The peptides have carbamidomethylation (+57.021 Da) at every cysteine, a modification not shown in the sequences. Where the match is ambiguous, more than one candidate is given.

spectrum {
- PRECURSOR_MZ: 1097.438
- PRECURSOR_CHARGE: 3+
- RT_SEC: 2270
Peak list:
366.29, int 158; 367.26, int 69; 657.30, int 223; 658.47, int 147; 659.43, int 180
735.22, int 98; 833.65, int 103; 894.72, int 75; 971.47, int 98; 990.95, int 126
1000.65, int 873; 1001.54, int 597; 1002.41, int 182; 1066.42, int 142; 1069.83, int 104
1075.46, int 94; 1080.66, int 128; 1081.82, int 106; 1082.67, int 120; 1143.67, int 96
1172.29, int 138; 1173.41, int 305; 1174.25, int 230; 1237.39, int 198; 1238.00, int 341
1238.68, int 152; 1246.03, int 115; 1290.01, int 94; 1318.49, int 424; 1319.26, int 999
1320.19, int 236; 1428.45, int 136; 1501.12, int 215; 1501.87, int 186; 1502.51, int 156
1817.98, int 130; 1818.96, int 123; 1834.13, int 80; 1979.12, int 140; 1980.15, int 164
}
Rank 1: no peptide assigned

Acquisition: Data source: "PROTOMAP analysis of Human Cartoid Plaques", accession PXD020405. Sample organism: Homo sapiens. The study compares the proteome of ruptured (ulcerated) regions of human carotid atherosclerotic plaques with stable plaque tissue from the same specimens, using the PROTOMAP approach. Experimental condition: material: carotid atherosclerotic plaque tissue; clinical group: carotid atherosclerosis; method: SDS-PAGE in-gel tryptic digest, label-free LC-MS/MS; fraction: gel band 16. The peptides come from proteins digested with trypsin. Precursors were fragmented using CID. Low-resolution MS/MS; allow 0.5 m/z on fragment masses.